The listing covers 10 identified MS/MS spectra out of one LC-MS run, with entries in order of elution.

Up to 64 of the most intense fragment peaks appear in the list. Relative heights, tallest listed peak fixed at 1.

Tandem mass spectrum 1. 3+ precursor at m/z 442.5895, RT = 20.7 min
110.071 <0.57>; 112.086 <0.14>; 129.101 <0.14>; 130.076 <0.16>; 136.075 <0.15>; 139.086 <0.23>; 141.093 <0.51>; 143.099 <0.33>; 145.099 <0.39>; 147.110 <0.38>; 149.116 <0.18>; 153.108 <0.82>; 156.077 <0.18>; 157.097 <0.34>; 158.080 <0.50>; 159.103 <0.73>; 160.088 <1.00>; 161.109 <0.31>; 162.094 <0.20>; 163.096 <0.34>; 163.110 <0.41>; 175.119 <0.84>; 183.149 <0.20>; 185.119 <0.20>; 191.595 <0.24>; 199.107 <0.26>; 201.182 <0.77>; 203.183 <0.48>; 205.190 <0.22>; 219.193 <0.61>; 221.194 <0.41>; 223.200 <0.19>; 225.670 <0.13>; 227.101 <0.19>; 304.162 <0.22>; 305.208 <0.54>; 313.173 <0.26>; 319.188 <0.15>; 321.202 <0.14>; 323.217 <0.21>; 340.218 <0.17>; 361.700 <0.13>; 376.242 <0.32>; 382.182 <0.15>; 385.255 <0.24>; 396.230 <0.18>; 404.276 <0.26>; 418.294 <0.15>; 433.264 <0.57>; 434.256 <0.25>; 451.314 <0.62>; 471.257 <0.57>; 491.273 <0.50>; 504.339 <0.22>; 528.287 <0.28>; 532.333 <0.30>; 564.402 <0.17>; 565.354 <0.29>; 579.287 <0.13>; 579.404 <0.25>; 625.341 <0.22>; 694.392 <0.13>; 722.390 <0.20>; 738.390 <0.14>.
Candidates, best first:
* (itraq8)-EGIPPPQQR, 0.90
Mods: an iTRAQ 8-plex tag on the N-terminus
Error: +4.6 ppm
Backbone bonds with an ion: 6 of 8
From protein: Ubiquitin-like protein NEDD8 (C7M84_008251, A0A423UAI3)
Measured neutral mass: 1324.747 Da
Assignments: 175.119 -> y1, 491.273 -> b2, 528.287 -> y4, 313.173 -> y5²⁺, 434.256 -> b1, 625.341 -> y5, 722.390 -> y6, 112.086 -> immonium R-NH3, 361.700 -> y6²⁺

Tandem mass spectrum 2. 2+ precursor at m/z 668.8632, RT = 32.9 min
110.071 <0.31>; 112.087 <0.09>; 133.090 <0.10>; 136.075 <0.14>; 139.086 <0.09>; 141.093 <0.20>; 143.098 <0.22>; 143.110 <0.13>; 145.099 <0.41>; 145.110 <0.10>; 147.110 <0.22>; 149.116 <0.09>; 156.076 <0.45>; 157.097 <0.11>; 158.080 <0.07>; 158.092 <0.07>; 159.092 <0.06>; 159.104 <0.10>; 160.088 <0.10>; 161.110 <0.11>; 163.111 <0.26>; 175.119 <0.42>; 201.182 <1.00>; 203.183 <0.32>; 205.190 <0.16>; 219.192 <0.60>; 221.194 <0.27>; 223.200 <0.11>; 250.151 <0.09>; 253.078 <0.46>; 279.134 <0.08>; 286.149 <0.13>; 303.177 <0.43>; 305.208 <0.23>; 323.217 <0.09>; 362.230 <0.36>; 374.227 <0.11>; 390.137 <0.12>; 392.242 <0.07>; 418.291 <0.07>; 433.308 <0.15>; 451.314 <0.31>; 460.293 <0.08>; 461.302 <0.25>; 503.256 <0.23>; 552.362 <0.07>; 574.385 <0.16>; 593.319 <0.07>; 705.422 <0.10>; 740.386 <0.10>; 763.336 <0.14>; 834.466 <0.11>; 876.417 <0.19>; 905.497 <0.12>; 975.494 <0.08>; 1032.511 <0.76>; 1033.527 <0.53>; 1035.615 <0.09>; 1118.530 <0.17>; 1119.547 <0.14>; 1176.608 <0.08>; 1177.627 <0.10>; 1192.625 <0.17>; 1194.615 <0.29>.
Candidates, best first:
* (itraq8)-GVLMEAEQR, 0.99
Mods: an iTRAQ 8-plex tag on the N-terminus
Error: -0.4 ppm
Backbone bonds with an ion: 8 of 8
From protein: Protein kinase C and casein kinase substrate in neurons protein 2 (C7M84_007727, A0A3R7M5X2)
Measured neutral mass: 1335.712 Da
Assignments: 303.177 -> y2, 175.119 -> y1, 362.230 -> b1, 461.302 -> b2, 503.256 -> y4, 876.417 -> y7, 574.385 -> b3, 433.308 -> a2, 763.336 -> y6, 286.149 -> y2-NH3, 905.497 -> b6, 834.466 -> b5, 705.422 -> b4, 112.087 -> immonium R-NH3, 975.494 -> y8, 158.092 -> y1-NH3

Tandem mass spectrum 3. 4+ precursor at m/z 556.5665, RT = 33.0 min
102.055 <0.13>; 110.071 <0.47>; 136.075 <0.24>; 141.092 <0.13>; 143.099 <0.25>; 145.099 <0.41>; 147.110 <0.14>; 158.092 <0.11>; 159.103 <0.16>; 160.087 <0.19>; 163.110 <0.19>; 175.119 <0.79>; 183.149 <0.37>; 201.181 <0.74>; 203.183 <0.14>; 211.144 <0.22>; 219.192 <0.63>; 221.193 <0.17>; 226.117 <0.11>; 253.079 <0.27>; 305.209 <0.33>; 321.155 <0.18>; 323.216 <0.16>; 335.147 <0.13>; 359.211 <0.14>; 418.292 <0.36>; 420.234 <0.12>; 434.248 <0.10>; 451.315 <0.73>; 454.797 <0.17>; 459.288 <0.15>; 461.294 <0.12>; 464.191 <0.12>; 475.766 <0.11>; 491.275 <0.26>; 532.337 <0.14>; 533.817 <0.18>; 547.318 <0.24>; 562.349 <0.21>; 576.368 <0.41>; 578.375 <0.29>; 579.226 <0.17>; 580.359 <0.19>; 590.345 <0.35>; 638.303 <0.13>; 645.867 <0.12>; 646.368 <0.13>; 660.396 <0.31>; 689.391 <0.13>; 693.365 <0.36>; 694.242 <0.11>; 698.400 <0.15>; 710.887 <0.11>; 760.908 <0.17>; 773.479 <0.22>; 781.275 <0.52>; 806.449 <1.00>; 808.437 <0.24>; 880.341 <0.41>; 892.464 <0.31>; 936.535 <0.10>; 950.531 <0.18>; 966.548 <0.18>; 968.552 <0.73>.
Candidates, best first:
* (itraq8)-EGVITESARPEGLEK(itraq8), 0.90
Mods: an iTRAQ 8-plex tag on the N-terminus and an iTRAQ 8-plex tag on K15
Error: +0.0 ppm
Backbone bonds with an ion: 7 of 14
Measured neutral mass: 2222.237 Da
Assignments: 451.315 -> y1, 590.345 -> b3, 491.275 -> b2, 808.437 -> y12-H2O²⁺, 562.349 -> a3, 580.359 -> y2, 760.908 -> y11²⁺, 102.055 -> immonium E, 646.368 -> y9²⁺ M+1, 645.867 -> y9²⁺, 434.248 -> b1

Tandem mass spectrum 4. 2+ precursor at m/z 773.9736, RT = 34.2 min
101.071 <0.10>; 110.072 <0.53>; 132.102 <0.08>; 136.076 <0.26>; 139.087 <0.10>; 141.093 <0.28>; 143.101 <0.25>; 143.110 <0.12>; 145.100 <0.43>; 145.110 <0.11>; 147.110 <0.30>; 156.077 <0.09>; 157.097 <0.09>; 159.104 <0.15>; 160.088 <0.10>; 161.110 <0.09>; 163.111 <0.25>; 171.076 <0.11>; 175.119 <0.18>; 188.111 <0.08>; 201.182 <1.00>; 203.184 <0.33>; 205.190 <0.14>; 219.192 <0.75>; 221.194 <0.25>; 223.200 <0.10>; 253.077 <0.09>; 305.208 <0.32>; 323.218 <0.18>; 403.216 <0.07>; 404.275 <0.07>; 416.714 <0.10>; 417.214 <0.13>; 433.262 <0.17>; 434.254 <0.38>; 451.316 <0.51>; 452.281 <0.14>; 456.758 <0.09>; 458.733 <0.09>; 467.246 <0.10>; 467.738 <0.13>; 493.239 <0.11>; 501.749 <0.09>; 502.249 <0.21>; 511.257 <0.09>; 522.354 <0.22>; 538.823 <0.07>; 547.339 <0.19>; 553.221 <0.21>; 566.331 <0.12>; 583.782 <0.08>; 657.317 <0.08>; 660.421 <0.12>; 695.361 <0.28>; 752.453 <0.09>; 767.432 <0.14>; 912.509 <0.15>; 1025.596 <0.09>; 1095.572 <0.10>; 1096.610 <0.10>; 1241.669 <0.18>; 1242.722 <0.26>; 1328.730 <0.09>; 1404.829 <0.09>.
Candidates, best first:
* (itraq8)-ELIDHIAK(itraq8), 0.99
Mods: an iTRAQ 8-plex tag on the N-terminus and an iTRAQ 8-plex tag on K8
Error: -0.9 ppm
Backbone bonds with an ion: 6 of 7
From protein: Cytochrome P450 2J3 (C7M84_007246, A0A423TCP3)
Measured neutral mass: 1545.933 Da
Assignments: 110.072 -> immonium H, 451.316 -> y1, 434.254 -> b1, 522.354 -> y2, 547.339 -> b2, 912.509 -> b5, 660.421 -> b3, 456.758 -> b5²⁺, 1025.596 -> b6

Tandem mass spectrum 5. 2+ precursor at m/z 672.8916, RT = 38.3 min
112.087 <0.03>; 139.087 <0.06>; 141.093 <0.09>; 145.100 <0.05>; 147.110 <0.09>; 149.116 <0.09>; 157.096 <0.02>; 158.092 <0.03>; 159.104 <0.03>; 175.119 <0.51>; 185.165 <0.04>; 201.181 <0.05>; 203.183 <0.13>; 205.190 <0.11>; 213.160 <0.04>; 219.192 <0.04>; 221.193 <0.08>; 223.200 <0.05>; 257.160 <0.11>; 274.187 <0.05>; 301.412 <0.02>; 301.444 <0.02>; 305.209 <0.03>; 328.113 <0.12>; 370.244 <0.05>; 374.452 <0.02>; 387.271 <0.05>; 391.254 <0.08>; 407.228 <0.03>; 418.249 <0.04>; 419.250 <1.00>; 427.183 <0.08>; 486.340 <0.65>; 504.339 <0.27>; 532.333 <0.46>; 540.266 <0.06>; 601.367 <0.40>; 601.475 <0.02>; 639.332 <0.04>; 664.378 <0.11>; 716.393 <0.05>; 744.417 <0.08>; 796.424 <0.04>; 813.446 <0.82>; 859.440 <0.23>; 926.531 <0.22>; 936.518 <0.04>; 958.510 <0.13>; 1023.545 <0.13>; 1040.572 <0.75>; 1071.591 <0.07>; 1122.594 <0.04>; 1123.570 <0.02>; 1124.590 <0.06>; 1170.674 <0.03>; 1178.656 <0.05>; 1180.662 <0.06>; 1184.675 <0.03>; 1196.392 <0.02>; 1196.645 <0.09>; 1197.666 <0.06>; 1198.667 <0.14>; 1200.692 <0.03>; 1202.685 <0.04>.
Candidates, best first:
* (itraq8)-NIPDDVLVR, 0.99
Mods: an iTRAQ 8-plex tag on the N-terminus
Error: -2.2 ppm
Backbone bonds with an ion: 8 of 8
From protein: Dipeptidase (C7M84_020850, A0A3R7P503)
Measured neutral mass: 1343.769 Da
Assignments: 419.250 -> b1, 813.446 -> y7, 486.340 -> y4, 175.119 -> y1, 532.333 -> b2, 601.367 -> y5, 504.339 -> a2, 859.440 -> b5, 926.531 -> y8, 958.510 -> b6, 328.113 -> PDD internal, 664.378 -> parent-NH3²⁺, 257.160 -> y2-NH3, 744.417 -> b4, 427.183 -> PDDV internal, 1071.591 -> b7, 540.266 -> PDDVL internal, 370.244 -> y3-NH3, 387.271 -> y3, 274.187 -> y2, 716.393 -> y6, 796.424 -> y7-NH3, 213.160 -> VL internal, 185.165 -> VL-CO internal, 639.332 -> PDDVLV internal, 158.092 -> y1-NH3, 112.087 -> immonium R-NH3, 407.228 -> y7²⁺, 1170.674 -> b8

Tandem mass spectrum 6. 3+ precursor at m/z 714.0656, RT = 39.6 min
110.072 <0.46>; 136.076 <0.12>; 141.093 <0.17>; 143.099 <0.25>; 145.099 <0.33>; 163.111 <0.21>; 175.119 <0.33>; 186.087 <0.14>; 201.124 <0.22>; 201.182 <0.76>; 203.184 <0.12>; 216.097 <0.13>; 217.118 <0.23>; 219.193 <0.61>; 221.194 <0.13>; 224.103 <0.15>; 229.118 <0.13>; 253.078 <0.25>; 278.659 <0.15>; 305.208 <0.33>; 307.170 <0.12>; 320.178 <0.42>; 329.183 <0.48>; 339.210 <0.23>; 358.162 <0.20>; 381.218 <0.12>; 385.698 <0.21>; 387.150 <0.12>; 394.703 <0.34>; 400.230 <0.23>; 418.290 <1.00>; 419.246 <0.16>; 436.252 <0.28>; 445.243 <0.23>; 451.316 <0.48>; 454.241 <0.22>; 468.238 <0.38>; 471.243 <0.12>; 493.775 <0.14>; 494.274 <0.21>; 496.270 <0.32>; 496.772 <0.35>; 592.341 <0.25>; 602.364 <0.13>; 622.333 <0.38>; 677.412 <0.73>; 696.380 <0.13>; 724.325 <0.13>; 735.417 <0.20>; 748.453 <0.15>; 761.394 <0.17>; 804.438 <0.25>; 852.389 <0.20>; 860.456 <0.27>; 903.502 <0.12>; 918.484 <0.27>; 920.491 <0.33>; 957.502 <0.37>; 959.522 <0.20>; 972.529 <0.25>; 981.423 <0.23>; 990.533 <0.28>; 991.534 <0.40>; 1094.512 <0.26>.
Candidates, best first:
* (itraq8)-MWK(itraq8)EPEETVGLGR, 0.90
Mods: an iTRAQ 8-plex tag on the N-terminus and an iTRAQ 8-plex tag on K3
Error: +6.6 ppm
Backbone bonds with an ion: 6 of 12
From protein: Gelsolin (C7M84_011321, A0A3R7MUZ7)
Measured neutral mass: 2139.175 Da
Assignments: 622.333 -> b2, 957.502 -> y9, 175.119 -> y1, 436.252 -> b1, 860.456 -> y8, 592.341 -> b4²⁺, 761.394 -> b7-NH3²⁺, 602.364 -> y6, 696.380 -> b6-H2O²⁺
Probable co-eluting peptide: (itraq8)-TTDIGQALSQAAPEK(itraq8) (3+, m/z 713.40): 451.316 -> y1, 677.412 -> y3, 735.417 -> b4, 748.453 -> y4, 991.534 -> b7

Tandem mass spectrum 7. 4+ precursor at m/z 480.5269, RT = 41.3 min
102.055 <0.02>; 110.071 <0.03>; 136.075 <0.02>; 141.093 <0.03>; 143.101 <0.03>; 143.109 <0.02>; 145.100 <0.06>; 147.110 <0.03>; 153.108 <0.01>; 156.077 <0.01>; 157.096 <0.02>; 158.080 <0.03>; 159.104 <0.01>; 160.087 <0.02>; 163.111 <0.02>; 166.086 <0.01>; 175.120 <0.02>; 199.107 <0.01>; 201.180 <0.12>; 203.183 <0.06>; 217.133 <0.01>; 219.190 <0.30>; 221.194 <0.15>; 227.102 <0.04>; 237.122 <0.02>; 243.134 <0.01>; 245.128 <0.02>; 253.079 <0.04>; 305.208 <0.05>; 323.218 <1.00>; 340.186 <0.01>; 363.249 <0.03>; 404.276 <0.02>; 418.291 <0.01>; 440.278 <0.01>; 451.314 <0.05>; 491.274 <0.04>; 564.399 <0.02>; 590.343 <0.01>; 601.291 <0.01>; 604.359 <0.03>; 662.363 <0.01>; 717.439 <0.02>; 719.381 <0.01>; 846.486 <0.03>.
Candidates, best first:
* (itraq8)-GEVEAPELPEIK(itraq8), 0.90
Mods: an iTRAQ 8-plex tag on the N-terminus and an iTRAQ 8-plex tag on K12
Error: -4.6 ppm
Backbone bonds with an ion: 5 of 11
From protein: Small ribosomal subunit protein uS7 domain-containing protein (C7M84_023744, A0A423U2Y2)
Measured neutral mass: 1918.078 Da
Assignments: 451.314 -> y1, 491.274 -> b2, 102.055 -> immonium E, 564.399 -> y2, 590.343 -> b3, 719.381 -> b4

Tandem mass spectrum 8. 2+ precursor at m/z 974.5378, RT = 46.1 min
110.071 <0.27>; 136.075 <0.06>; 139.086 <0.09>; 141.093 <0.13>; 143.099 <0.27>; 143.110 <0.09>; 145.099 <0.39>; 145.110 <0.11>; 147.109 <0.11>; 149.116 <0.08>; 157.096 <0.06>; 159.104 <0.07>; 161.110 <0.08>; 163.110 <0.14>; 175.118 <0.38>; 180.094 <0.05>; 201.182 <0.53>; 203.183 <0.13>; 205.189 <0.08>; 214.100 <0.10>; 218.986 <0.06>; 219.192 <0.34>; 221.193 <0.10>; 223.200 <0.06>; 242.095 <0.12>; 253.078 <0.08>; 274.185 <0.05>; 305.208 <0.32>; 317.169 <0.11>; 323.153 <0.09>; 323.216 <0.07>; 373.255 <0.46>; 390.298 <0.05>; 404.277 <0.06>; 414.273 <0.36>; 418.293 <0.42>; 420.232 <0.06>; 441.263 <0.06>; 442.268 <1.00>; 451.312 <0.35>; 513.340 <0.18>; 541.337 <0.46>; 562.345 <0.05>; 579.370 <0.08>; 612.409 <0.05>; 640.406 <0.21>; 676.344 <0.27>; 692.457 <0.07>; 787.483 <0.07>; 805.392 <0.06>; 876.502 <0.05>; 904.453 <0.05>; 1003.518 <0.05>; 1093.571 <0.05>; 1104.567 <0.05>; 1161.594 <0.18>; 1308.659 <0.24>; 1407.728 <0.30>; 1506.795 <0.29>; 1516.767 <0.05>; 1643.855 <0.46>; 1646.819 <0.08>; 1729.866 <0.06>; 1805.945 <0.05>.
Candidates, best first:
* (itraq8)-HVVFGTVVEGMDVVR, 0.99
Mods: an iTRAQ 8-plex tag on the N-terminus
Error: +2.9 ppm
Backbone bonds with an ion: 12 of 14
Measured neutral mass: 1947.061 Da
Assignments: 442.268 -> b1, 541.337 -> b2, 373.255 -> y3, 175.118 -> y1, 414.273 -> a1, 1407.728 -> y13, 1506.795 -> y14, 110.071 -> immonium H, 676.344 -> y6, 1308.659 -> y12, 640.406 -> b3, 1161.594 -> y11, 513.340 -> a2, 787.483 -> b4, 805.392 -> y7, 904.453 -> y8, 612.409 -> a3, 1104.567 -> y10, 1003.518 -> y9, 274.185 -> y2

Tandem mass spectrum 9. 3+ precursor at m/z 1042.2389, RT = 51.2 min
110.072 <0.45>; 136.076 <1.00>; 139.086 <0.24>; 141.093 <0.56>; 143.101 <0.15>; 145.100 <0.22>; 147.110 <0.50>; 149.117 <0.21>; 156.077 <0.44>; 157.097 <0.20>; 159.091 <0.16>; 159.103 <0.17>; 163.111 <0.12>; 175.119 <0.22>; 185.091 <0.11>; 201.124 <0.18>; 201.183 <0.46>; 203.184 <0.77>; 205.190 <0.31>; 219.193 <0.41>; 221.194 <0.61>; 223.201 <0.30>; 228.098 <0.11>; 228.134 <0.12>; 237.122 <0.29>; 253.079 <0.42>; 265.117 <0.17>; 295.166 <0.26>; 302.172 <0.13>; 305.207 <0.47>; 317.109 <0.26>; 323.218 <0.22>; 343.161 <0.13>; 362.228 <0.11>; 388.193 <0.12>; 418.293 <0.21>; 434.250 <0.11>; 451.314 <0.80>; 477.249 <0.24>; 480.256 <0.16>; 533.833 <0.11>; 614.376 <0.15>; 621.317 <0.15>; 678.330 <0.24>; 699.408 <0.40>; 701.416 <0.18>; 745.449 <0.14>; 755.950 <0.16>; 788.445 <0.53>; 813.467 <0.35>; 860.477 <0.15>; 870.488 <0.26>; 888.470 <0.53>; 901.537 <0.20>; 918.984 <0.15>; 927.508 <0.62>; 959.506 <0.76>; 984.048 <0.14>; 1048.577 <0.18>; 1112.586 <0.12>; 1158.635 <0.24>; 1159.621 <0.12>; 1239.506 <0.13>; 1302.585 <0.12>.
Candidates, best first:
* (itraq8)-SK(itraq8)ELTTEIDNNIEQISSYK(itraq8), 0.99
Mods: an iTRAQ 8-plex tag on the N-terminus, an iTRAQ 8-plex tag on K2 and an iTRAQ 8-plex tag on K19
Error: -3.8 ppm
Backbone bonds with an ion: 13 of 18
From protein: Keratin, type I cytoskeletal 10 (KRT10, P13645)
Measured neutral mass: 3123.695 Da
Assignments: 136.076 -> immonium Y, 451.314 -> y1, 927.508 -> b11²⁺, 788.445 -> y4, 699.408 -> b7²⁺, 813.467 -> b9²⁺, 870.488 -> b10²⁺, 1158.635 -> y7, 901.537 -> y5, 1048.577 -> b13²⁺, 701.416 -> y3, 755.950 -> b8²⁺, 918.984 -> b11-NH3²⁺, 614.376 -> y2, 984.048 -> b12²⁺, 343.161 -> IDN internal, 1112.586 -> b14²⁺, 533.833 -> b4²⁺

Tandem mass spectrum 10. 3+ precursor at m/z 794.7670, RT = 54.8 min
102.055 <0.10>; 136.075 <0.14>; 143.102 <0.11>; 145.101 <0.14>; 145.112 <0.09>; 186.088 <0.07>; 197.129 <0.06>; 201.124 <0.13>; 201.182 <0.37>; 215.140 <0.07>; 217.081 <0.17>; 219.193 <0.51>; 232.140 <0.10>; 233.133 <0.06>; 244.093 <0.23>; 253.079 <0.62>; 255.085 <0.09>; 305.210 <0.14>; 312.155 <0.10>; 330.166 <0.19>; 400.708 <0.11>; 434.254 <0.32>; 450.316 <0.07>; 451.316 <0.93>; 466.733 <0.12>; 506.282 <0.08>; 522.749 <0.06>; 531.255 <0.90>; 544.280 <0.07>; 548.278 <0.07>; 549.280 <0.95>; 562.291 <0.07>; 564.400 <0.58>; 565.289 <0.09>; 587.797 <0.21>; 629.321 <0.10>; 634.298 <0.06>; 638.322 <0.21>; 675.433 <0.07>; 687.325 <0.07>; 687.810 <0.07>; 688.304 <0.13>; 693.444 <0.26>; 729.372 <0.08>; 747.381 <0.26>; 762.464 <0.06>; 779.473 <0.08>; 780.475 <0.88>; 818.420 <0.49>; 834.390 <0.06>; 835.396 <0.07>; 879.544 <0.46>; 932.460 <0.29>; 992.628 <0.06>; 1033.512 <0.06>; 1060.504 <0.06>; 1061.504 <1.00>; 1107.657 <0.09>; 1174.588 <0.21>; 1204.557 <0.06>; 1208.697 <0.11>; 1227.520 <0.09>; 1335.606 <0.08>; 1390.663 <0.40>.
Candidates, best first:
* (itraq8)-EDPTANEITDIVSELK(itraq8), 0.99
Mods: an iTRAQ 8-plex tag on the N-terminus and an iTRAQ 8-plex tag on K16
Error: +0.2 ppm
Backbone bonds with an ion: 14 of 15
From protein: Caspase 4 (C7M84_020513, A0A423SBU4)
Measured neutral mass: 2381.279 Da
Assignments: 1061.504 -> b7, 549.280 -> b2, 451.316 -> y1, 780.475 -> y4, 564.400 -> y2, 818.420 -> b5, 879.544 -> y5, 1390.663 -> b10, 434.254 -> b1, 932.460 -> b6, 747.381 -> b4, 693.444 -> y3, 244.093 -> NE internal, 1174.588 -> b8, 330.166 -> ITD internal, 217.081 -> TD internal, 305.210 -> tag ion, 1208.697 -> y8, 312.155 -> ITD-H2O internal, 102.055 -> immonium E, 1107.657 -> y7, 729.372 -> b4-H2O, 675.433 -> y3-H2O, 215.140 -> IT internal, 186.088 -> AN internal, 197.129 -> IT-H2O internal, 762.464 -> y4-H2O, 1033.512 -> a7, 992.628 -> y6

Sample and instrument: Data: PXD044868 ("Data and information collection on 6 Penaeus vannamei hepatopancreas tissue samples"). The sample is from Penaeus vannamei. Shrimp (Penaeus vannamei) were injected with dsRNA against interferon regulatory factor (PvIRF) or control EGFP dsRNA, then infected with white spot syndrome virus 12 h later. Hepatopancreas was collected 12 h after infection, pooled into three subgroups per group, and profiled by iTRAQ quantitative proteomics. The proteins underwent trypsin digestion. The data come from Q Exactive HF.